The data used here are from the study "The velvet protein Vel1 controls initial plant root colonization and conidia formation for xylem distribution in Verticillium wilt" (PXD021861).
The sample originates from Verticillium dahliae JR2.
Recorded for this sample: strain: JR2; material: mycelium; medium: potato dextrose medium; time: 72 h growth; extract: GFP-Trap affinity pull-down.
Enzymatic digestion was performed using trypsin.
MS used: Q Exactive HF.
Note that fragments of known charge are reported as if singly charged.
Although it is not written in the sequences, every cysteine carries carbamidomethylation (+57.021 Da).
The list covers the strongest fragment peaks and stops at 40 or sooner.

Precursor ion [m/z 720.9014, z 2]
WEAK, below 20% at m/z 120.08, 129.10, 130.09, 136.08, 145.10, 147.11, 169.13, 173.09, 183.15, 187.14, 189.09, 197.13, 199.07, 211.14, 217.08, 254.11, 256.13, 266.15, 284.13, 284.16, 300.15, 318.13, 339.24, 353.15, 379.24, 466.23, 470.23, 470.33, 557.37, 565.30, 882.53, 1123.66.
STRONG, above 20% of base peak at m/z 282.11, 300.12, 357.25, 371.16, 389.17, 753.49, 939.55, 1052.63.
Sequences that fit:
1. DTTALGEPVSLPLK 99%
Chemical formula: C64H109N15O22
Monoisotopic mass: 1439.7872 Da
Intensity explained: 86%
Cleavages seen: 10 of 13
Peak annotations: 147.11 -> y1, 357.25 -> y3, 470.33 -> y4, 557.37 -> y5, 753.49 -> y7, 882.53 -> y8, 939.55 -> y9, 1052.63 -> y10, 1123.66 -> y11, 217.08 -> b2, 318.13 -> b3, 389.17 -> b4, 129.10 -> y1-H2O, 130.09 -> y1-NH3, 339.24 -> y3-H2O, 199.07 -> b2-H2O, 300.12 -> b3-H2O, 371.16 -> b4-H2O, 189.09 -> a2, 145.10 -> int TA-CO, 169.13 -> int PV-CO, 173.09 -> int TA, 183.15 -> int LP-CO, 197.13 -> int PV, 211.14 -> int LP, 266.15 -> int PVS-H2O, 284.13 -> int GEP, 284.16 -> int PVS, 300.15 -> int LGE